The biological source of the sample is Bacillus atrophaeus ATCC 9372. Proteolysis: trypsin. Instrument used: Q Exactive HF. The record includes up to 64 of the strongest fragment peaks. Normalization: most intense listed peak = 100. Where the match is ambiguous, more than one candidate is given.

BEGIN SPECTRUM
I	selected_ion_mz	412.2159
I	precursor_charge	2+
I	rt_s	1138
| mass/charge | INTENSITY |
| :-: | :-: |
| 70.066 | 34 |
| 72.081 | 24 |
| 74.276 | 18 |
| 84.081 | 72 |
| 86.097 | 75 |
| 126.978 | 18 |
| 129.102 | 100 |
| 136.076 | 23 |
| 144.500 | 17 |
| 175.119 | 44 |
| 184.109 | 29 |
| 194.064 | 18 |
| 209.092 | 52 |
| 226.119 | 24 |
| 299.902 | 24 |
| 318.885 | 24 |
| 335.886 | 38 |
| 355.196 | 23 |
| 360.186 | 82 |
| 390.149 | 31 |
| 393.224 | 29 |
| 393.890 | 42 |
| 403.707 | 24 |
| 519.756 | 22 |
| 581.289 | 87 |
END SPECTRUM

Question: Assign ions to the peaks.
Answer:
175.119  y1
393.224  y3
581.289  y5
355.196  y6^2
226.119  b2-NH3
403.707  precursor-NH3^2
84.081  Imm-K-NH3

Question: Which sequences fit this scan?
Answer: NKGMFAR 0.99

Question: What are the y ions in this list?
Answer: y1, y3, y5 and y6.

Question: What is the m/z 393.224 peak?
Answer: For m/z 393.224, the assignment is y3: the last 3 residues (FAR), charge 1+.

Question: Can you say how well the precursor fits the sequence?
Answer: That is an error of +0.2 ppm, since the calculated m/z is 412.2158.

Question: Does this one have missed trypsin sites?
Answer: 1 (after K2).